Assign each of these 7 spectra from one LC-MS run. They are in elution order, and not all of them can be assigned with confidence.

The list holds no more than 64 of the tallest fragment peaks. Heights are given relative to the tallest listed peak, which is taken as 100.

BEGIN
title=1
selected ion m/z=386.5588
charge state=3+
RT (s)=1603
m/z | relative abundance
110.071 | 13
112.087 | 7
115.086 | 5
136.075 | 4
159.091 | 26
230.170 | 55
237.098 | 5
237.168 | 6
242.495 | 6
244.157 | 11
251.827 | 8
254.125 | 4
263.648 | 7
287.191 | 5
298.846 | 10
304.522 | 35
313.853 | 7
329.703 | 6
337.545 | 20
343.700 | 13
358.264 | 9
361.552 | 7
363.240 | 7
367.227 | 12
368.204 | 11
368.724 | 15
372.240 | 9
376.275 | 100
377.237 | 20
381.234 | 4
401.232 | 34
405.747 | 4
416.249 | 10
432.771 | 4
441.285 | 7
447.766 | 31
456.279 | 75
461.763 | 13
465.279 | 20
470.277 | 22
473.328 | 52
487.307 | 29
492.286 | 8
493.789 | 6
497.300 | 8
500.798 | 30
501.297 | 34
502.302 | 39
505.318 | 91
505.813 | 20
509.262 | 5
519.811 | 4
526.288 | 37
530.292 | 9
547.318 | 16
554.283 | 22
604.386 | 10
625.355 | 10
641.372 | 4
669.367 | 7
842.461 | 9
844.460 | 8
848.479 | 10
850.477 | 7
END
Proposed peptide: RPGGWVEK(tmt) (98%)
Calculated monoisotopic mass: 1156.6556 Da
Bond coverage: 4 of 7
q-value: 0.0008
Observed mass: 1156.655 Da
Order taken from the database: R1-G4
Ions assigned:
  376.275 y1+
  505.318 y2+
  604.386 y3+
  368.204 b4+
  554.283 b5+
  358.264 y1-H2O+
  487.307 y2-H2O+
  244.157 y2-H2O++
  526.288 a5+
  112.087 R-NH3 immonium
  159.091 W immonium
  230.170 cleaved tag

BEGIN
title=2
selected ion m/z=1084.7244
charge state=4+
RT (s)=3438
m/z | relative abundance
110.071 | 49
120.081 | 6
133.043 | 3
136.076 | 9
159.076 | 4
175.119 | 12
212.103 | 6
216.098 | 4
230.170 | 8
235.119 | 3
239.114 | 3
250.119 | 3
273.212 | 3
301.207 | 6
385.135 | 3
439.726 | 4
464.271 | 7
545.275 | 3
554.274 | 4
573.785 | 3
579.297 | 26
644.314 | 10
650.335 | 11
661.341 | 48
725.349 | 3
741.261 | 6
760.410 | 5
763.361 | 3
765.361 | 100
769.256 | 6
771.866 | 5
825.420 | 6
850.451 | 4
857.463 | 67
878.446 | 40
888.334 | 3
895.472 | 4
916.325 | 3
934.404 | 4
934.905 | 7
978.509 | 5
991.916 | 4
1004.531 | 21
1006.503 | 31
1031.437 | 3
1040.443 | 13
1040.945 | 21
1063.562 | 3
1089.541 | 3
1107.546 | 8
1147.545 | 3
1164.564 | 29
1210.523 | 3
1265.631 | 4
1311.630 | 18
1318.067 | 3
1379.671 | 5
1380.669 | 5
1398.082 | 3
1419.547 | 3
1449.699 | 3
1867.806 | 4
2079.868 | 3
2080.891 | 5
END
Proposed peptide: (tmt)-AYDADLQTGTNYC(cam)SQTTHPN(deam)GDC(cam)SHFC(cam)FPVPNFQR (90%)
Calculated monoisotopic mass: 4334.8683 Da
Bond coverage: 20 of 34
Observed mass: 4334.868 Da
Order taken from the database: Y12-H18, G21-H25, F26-C27, P31-Q34
Ions assigned:
  175.119 y1+
  661.341 y5+
  760.410 y6+
  857.463 y7+
  1004.531 y8+
  1311.630 y10+
  1867.806 y15+
  934.404 y15++
  991.916 y16++
  2079.868 y17+
  1040.443 y17++
  301.207 b1+
  464.271 b2+
  579.297 b3+
  650.335 b4+
  765.361 b5+
  878.446 b6+
  1006.503 b7+
  1107.546 b8+
  1164.564 b9+
  1265.631 b10+
  1379.671 b11+
  644.314 y5-NH3+
  1031.437 y17-H2O++
  1089.541 b8-H2O+
  1147.545 b9-NH3+
  273.212 a1+
  850.451 a6+
  978.509 a7+
  159.076 int TG
  212.103 int PN
  216.098 int TN
  235.119 int HP
  239.114 int TH
  385.135 int PN(deam)GD
  110.071 H immonium
  120.081 F immonium
  133.043 C(cam) immonium
  136.076 Y immonium
  230.170 cleaved tag
  934.905 y15++ isotope
  1040.945 y17++ isotope
  1380.669 b11+ isotope

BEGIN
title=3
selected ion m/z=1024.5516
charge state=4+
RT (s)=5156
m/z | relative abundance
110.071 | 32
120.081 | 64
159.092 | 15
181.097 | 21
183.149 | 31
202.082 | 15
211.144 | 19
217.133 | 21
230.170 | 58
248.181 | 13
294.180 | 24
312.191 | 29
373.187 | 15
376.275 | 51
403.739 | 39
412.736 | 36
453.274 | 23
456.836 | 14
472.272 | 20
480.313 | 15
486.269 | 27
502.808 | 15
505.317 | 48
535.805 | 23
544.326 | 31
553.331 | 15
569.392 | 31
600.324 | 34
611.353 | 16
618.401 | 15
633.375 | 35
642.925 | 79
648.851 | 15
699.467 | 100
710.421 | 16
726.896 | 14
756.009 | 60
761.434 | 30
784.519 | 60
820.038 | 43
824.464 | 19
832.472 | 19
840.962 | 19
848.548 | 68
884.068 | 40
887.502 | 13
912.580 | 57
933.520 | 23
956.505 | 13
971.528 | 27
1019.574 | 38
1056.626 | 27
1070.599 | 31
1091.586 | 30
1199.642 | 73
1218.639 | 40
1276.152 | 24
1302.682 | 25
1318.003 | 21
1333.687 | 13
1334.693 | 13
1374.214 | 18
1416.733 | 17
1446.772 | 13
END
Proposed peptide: (tmt)-LHMVNFVEPVGLNYSM(ox)FIPTLLNQGTTAQQEK(tmt) at M+1 (65%); or (tmt)-LHMVNFVEPVGLN(deam)YSM(ox)FIPTLLNQGTTAQQEK(tmt) (20%)
Observed mass: 4094.177 Da (M+1 peak)
Ions assigned for the first candidate:
  376.275 y1+
  505.317 y2+
  633.375 y3+
  761.434 y4+
  832.472 y5+
  933.520 y6+
  1091.586 y8+
  1333.687 y10+
  1446.772 y11+
  480.313 b2+
  611.353 b3+
  710.421 b4+
  824.464 b5+
  412.736 b5++
  971.528 b6+
  486.269 b6++
  1070.599 b7+
  535.805 b7++
  1199.642 b8+
  600.324 b8++
  648.851 b9++
  726.896 b11++
  956.505 b15-H2O++
  294.180 int IPT-H2O
  312.191 int IPT
  110.071 H immonium
  120.081 F immonium
  230.170 cleaved tag
  1334.693 y10+ isotope

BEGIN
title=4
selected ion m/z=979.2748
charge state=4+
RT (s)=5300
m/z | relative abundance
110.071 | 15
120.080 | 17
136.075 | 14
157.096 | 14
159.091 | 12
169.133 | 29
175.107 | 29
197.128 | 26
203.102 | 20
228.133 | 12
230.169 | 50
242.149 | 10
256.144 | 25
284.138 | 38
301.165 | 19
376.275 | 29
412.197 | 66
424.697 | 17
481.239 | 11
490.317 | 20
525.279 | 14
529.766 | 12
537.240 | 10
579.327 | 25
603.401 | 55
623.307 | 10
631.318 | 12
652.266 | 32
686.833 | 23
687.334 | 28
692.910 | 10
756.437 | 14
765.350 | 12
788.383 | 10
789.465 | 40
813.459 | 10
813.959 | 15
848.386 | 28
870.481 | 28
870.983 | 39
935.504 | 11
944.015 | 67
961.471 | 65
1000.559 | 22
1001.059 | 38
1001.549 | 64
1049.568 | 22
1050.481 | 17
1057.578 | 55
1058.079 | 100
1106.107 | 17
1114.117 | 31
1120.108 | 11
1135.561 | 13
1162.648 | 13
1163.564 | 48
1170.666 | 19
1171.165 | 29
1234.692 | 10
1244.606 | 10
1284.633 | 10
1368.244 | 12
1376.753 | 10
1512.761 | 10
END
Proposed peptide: TTPVIDGHNDLPWQLLNLFNNQLLRPDADLNK(tmt) (99%)
Calculated monoisotopic mass: 3913.0689 Da
Bond coverage: 18 of 31
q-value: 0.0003
Observed mass: 3913.070 Da
Order taken from the database: P3-D10, P12-W13, Q22-L24, P26-D27, A28-D29
Ions assigned:
  376.275 y1+
  490.317 y2+
  603.401 y3+
  789.465 y5+
  1001.549 y7+
  579.327 y8++
  756.437 y11++
  813.459 y12++
  870.481 y13++
  944.015 y14++
  1000.559 y15++
  1057.578 y16++
  1114.117 y17++
  1170.666 y18++
  1234.692 y19++
  203.102 b2+
  1050.481 b10+
  1163.564 b11+
  935.504 y14-NH3++
  175.107 a2+
  169.133 int PV-CO
  197.128 int PV
  228.133 int LN
  242.149 int QL
  256.144 int PW-CO
  284.138 int PW
  412.197 int PWQ
  525.279 int LPWQ
  110.071 H immonium
  120.080 F immonium
  159.091 W immonium
  230.169 cleaved tag
  813.959 y12++ isotope
  870.983 y13++ isotope
  1001.059 y15++ isotope
  1058.079 y16++ isotope
  1171.165 y18++ isotope

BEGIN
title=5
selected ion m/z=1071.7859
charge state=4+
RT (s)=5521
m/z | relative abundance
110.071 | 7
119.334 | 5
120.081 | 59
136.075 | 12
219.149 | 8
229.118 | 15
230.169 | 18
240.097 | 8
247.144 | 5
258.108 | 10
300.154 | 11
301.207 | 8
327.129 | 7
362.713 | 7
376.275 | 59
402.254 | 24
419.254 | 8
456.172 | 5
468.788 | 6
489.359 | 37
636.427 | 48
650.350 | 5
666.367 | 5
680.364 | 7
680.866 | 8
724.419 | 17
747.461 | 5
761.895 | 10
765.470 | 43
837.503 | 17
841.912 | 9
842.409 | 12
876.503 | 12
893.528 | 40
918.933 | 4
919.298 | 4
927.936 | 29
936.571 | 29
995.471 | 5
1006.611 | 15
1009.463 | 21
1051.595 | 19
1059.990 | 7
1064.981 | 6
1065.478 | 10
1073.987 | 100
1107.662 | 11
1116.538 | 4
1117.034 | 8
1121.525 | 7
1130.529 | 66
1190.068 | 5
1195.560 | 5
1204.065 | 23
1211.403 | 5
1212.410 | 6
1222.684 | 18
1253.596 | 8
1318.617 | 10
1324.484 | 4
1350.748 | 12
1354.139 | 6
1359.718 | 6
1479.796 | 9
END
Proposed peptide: (tmt)-ATPPQIVN(deam)GNHYC(cam)GDYELFVEAVEQDTLQEFLK(tmt) (98%)
Calculated monoisotopic mass: 4283.1138 Da
Bond coverage: 24 of 32
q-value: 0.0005
Observed mass: 4283.114 Da
Order taken from the database: P3-Q5, G9-H11, G14-D15, E21-V23, Q25-D26
Ions assigned:
  376.275 y1+
  489.359 y2+
  636.427 y3+
  765.470 y4+
  893.528 y5+
  1006.611 y6+
  1107.662 y7+
  1350.748 y9+
  1479.796 y10+
  301.207 b1+
  402.254 b2+
  724.419 b5+
  837.503 b6+
  936.571 b7+
  1051.595 b8+
  1359.718 b11+
  680.364 b11++
  761.895 b12++
  841.912 b13++
  927.936 b15++
  1009.463 b16++
  1073.987 b17++
  1130.529 b18++
  1204.065 b19++
  1253.596 b20++
  747.461 y4-H2O+
  876.503 y5-NH3+
  918.933 b15-H2O++
  1064.981 b17-H2O++
  1065.478 b17-NH3++
  1121.525 b18-H2O++
  1195.560 b19-NH3++
  219.149 int FV-CO
  229.118 int VE
  240.097 int EQ-H2O
  247.144 int FV
  258.108 int EQ
  300.154 int VEA
  650.350 int PPQIVN(deam)
  110.071 H immonium
  120.081 F immonium
  136.075 Y immonium
  230.169 cleaved tag
  680.866 b11++ isotope
  842.409 b13++ isotope

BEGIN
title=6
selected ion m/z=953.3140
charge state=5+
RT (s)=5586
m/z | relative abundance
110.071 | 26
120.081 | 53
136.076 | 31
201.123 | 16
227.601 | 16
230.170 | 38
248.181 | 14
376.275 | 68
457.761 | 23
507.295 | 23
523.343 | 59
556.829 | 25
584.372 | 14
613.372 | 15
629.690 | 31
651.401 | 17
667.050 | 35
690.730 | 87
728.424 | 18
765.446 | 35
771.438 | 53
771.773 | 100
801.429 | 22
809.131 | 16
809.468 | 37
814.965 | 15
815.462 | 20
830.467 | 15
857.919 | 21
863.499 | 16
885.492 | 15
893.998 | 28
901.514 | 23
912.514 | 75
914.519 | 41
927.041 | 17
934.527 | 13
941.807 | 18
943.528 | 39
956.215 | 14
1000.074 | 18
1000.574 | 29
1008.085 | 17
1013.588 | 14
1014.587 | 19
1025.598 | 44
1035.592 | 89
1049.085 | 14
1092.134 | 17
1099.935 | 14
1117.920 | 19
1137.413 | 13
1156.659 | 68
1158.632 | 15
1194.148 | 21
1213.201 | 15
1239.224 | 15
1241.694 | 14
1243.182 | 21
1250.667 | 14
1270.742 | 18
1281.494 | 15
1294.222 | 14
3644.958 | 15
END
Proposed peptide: (tmt)-DVGRK(tmt)PPTFGDASVIALELLNSGYEFDEGSIIFNQFK(tmt) at M+1 (90%)
Calculated monoisotopic mass: 4760.5310 Da
Bond coverage: 14 of 36
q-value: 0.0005
Observed mass: 4761.534 Da (M+1 peak)
Order taken from the database: D1-D11, A12-S13, L20-I31
Ions assigned:
  376.275 y1+
  523.343 y2+
  651.401 y3+
  765.446 y4+
  912.514 y5+
  1025.598 y6+
  814.965 b11++
  893.998 b13++
  943.528 b14++
  1000.074 b15++
  667.050 b15+++
  1035.592 b16++
  690.730 b16+++
  1092.134 b17++
  728.424 b17+++
  1156.659 b18++
  771.438 b18+++
  1213.201 b19++
  809.131 b19+++
  885.492 b13-NH3++
  934.527 b14-H2O++
  201.123 int SI
  120.081 F immonium
  136.076 Y immonium
  230.170 cleaved tag
  771.773 b18+++ isotope
  809.468 b19+++ isotope
  815.462 b11++ isotope
  1000.574 b15++ isotope

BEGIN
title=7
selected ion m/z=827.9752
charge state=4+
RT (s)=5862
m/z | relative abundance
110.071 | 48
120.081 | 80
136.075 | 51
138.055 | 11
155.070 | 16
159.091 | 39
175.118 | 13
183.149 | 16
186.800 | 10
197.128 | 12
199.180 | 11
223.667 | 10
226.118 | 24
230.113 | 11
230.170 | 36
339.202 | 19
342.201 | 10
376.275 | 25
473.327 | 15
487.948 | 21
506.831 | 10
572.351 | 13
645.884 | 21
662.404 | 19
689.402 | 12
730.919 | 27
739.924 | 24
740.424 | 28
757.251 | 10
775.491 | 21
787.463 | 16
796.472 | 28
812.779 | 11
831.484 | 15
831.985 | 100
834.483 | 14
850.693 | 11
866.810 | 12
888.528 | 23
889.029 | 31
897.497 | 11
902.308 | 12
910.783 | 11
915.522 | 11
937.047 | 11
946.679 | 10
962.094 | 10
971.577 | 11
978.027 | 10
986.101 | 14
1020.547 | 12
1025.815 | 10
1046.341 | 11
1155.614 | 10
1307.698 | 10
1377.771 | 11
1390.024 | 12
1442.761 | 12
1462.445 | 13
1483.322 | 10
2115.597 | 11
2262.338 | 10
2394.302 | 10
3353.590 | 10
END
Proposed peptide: (tmt)-TK(tmt)PNLMFSTLAIMSTM(ox)TLPLAPQLIT at M+1 (40%); or (tmt)-TK(tmt)PNLMFSTLAIM(ox)STMTLPLAPQLIT at M+1 (30%)
Observed mass: 3307.872 Da (M+1 peak)
Ions assigned for the first candidate:
  506.831 b5++
  572.351 b6++
  645.884 b7++
  689.402 b8++
  739.924 b9++
  796.472 b10++
  831.985 b11++
  888.528 b12++
  730.919 b9-H2O++
  787.463 b10-H2O++
  339.202 int PQL
  120.081 F immonium
  230.170 cleaved tag
  740.424 b9++ isotope
  889.029 b12++ isotope

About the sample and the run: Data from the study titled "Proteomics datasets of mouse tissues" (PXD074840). Organism: Mus musculus. Experimental condition: strain: C57BL/6N; sex: male and female mixed in TMT set. Digest: trypsin. The fragmentation method was HCD, and the measurements were made on Orbitrap Exploris 240.